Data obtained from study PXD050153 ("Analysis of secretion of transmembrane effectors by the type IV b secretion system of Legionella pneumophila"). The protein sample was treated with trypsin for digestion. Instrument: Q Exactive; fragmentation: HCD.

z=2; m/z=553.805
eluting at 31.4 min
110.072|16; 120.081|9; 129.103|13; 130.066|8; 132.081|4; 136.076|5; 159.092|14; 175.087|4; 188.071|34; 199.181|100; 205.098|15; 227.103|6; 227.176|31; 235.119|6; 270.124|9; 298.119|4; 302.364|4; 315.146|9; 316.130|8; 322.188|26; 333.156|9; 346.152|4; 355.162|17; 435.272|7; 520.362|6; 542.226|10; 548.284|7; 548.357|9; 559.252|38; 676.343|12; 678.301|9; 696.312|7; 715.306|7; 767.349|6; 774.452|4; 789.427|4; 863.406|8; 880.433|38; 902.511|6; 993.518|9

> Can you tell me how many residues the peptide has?
Length: 9 residues.

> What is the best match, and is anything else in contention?
IILAHPEQW (near certain, 99%)

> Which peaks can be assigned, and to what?
110.07 → immonium H
159.09 → immonium W
199.18 → a2
205.10 → y1
227.10 → int. PE
227.18 → b2
235.12 → int. HP
315.15 → y2-18
316.13 → y2-17
322.19 → int. LAH
333.16 → y2
355.16 → int. PEQ
435.27 → int. ILAH
520.36 → a5
542.23 → y4-17
548.36 → b5
559.25 → y4
678.30 → y5-18
696.31 → y5
767.35 → y6
774.45 → b7
863.41 → y7-17
880.43 → y7
902.51 → b8
993.52 → y8